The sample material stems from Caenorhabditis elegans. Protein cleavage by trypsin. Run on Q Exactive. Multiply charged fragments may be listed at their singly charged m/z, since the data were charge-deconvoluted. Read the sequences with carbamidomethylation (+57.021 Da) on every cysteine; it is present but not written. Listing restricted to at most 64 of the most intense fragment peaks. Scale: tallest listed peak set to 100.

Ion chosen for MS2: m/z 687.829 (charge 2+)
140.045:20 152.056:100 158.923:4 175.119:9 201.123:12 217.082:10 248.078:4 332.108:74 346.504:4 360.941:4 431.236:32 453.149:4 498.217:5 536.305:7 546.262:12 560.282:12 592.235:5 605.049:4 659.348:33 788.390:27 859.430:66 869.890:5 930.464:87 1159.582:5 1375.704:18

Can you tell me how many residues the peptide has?
Its length is 13 residues.

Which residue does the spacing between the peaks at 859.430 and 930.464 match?
Gap 71.034: alanine (A), residue mass 71.037.

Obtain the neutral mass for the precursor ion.
1373.643 Da, i.e. (m/z − 1.00728) × 2.

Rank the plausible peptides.
TDDLAAELDGAQR
Confidence: 99%

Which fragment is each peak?
- 175.119: y1+
- 217.082: b2+
- 332.108: b3+
- 431.236: y4+
- 498.217: b5-H2O+
- 546.262: y5+
- 659.348: y6+
- 788.390: y7+
- 859.430: y8+
- 930.464: y9+

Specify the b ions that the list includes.
b2 and b3.

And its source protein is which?
Myosin-4 (unc-54, P02566), residues 1469 to 1481.